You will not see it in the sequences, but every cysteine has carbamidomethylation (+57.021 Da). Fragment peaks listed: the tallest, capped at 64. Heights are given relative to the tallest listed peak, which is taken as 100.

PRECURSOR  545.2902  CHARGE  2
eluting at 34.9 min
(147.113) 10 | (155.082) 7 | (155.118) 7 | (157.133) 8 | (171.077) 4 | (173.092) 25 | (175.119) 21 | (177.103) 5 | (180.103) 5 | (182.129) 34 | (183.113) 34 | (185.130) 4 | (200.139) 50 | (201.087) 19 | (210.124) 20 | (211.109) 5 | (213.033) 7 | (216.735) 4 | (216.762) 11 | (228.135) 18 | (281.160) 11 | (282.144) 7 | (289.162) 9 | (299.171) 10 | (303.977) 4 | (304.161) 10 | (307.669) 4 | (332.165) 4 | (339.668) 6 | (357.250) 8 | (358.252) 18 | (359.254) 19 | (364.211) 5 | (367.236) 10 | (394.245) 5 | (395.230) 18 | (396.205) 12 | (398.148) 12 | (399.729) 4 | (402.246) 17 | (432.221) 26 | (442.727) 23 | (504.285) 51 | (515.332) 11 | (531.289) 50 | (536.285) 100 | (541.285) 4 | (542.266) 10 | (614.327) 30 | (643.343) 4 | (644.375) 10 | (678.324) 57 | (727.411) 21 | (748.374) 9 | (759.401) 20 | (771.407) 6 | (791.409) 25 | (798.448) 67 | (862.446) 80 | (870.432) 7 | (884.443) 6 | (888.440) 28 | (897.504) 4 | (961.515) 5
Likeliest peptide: QVALM(ox)VQER (confident)
Mods: oxidation on M5
Elemental formula: C45H80N14O15S
Calculated monoisotopic mass: 1088.5648 Da
Precursor mass error: +0.9 ppm
Backbone bonds with an ion: 8 of 8
Protein's organism: Bos taurus
Neutral mass: 1088.566 Da
Stretches of unproven order: none
Assignments:
175.119: y1 +R
304.161: y2 +E
432.221: y3 +Q
531.289: y4 +V
678.324: y5 +M(ox)
339.668: y5²⁺
791.409: y6 +L
396.205: y6²⁺
862.446: y7 +A
961.515: y8 +V
228.135: b2 +QV
299.171: b3 +A
614.327: y5-CH4SO
307.669: y5-CH4SO²⁺
727.411: y6-CH4SO
364.211: y6-CH4SO²⁺
798.448: y7-CH4SO
210.124: b2-H2O
211.109: b2-NH3
281.160: b3-H2O
282.144: b3-NH3
394.245: b4-H2O
395.230: b4-NH3
541.285: b5-H2O
542.266: b5-NH3
200.139: a2
536.285: precursor-H2O²⁺
157.133: int. AL-CO
185.130: int. AL
332.165: int. ALM(ox)

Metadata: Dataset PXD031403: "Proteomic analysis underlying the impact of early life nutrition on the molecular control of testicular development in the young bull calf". Origin (species): Bos taurus. Sample details: material: testes parenchyma. The enzyme used for digestion was trypsin. Instrument used: Q Exactive. Fragmentation used: HCD.